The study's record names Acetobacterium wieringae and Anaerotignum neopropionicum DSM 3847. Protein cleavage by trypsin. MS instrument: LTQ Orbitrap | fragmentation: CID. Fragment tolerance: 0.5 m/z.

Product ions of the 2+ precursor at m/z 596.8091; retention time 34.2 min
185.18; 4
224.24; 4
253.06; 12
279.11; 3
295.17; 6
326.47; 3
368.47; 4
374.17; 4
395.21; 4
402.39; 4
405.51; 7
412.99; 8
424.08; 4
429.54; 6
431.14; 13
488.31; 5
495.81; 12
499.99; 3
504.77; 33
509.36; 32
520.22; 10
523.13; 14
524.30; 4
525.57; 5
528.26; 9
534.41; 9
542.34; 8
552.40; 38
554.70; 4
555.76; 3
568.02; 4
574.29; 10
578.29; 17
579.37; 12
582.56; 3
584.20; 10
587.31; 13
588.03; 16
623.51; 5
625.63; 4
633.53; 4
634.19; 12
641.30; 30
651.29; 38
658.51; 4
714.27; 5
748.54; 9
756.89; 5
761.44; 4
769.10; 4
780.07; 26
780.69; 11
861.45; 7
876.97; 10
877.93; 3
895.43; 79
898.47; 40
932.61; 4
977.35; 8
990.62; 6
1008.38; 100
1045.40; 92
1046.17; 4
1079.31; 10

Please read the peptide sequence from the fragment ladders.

The uncharged mass of the precursor at m/z 596.8091 (2+) is 1191.604 Da.

y fragments, read from the C-terminus, starting with one water and one proton (19.018):
y2 295.17: +276.15 = a gap that fits E + F, or E + M(+15.99), or L/I + Y (order open)
y3 424.08: +128.91 = E
y4 552.40: +128.32 = K/Q
y5 651.29: +98.89 = V
y7 895.43: +244.14 = a gap that fits D + E, or F + P, or L/I + M, or M(+15.99) + P (order open)
y8 1008.38: +112.95 = L/I
y9 1079.31: +70.93 = A
Last y ion to whole peptide (MH+): 113.30 = L/I

Reading the b ions from the N-terminus, with a proton (1.007) as the start:
b2 185.18: +184.17 = a gap that fits A + L/I, or P + S (order open)
b4 412.99: +227.81 = a gap that fits D + L/I, or E + V, or M + P, or N + N (order open)
b5 542.34: +129.35 = E
b6 641.30: +98.96 = V
b8 898.47: +257.17 = a gap that fits A + W, or C(+57.02) + P, or E + K/Q, or R + T (order open)
b9 1045.40: +146.93 = F
The whole peptide (MH+ - H2O) lies 129.20 above the last b ion, matching E

Across the two ladders, b 412.99 to the complement of y 895.43: 114.80 = D

Answer: the peptide is LAIDEVKEFE, with calculated mass 1191.602 Da. Telling L from I or K from Q takes more than these masses.

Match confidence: 99%
Annotation: 185.18 b2, 295.17 y2, 395.21 b4-18, 412.99 b4, 424.08 y3, 495.81 y8-18^2, 504.77 y8^2, 542.34 b5, 552.40 y4, 588.03 precursor-18^2, 634.19 y5-17, 641.30 b6, 651.29 y5, 895.43 y7, 898.47 b8, 1008.38 y8, 1045.40 b9, 1079.31 y9